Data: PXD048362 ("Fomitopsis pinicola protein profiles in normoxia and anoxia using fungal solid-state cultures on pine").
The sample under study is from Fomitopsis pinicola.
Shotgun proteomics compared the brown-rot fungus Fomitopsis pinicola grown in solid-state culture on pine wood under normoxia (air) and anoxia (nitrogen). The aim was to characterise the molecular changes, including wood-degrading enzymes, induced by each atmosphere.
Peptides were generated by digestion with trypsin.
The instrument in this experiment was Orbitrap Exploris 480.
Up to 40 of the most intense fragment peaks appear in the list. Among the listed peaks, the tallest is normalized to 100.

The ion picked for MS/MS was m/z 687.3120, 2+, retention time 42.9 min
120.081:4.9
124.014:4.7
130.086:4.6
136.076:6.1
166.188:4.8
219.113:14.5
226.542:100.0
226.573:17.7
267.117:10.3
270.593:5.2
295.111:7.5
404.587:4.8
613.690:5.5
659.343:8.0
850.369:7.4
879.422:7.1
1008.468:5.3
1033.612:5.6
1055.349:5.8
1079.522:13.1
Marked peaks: {"Imm-Y": 136.076, "a2": 267.117, "b2": 295.111, "y6": 659.343, "y8": 879.422, "y9": 1008.468, "y10": 1079.522}
Ranked matches:
1. YMAEGYGLQDAR (high)
Chemical formula: C59H88N16O20S | Calculated monoisotopic mass: 1372.6082 Da | Matched intensity: 24% | Backbone bonds with an ion: 4 of 11 | Measured neutral mass: 1372.609 Da | Order not fixed by the main ion series: Y1-M2, G5-Y6, G7-R12